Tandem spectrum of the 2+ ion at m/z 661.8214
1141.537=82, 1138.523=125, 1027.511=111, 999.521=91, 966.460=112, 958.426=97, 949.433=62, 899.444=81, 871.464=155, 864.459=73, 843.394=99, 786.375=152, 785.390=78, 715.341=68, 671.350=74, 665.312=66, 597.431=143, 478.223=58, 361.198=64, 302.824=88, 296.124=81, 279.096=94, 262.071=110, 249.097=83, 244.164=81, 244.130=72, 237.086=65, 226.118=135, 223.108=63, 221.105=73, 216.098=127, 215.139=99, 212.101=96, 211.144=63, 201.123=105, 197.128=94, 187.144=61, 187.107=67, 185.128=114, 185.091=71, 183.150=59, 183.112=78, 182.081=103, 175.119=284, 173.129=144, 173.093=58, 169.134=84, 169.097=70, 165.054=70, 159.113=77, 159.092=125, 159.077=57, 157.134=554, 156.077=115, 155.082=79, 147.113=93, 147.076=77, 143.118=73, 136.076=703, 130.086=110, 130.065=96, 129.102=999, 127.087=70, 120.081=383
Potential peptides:
* AIGDARDSLQNY [99%]
Formula: C55H87N17O21; Monoisotopic mass: 1321.6262 Da; Intensity explained: 31%; Bonds covered: 6 of 11; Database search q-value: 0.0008; Measured neutral mass: 1321.628 Da; Specificity: one end was not made by the enzyme; Order not fixed by the main ion series: A1-I2, G3-D4, A5-S8
Annotated peaks:
  182.08 y1
  296.12 y2
  966.46 y8
  1138.52 y10
  185.13 b2
  786.38 b8
  899.44 b9
  1027.51 b10
  279.10 y2-NH3
  949.43 y8-NH3
  157.13 a2
  871.46 a9
  999.52 a10
  136.08 immonium Y

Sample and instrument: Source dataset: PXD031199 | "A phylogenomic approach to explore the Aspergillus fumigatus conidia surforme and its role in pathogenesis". Sample conditions: material: conidial surface peptides (trypsin shaving); medium: potato dextrose agar. The peptides result from digestion with trypsin. The mass spectrometer was Q Exactive HF.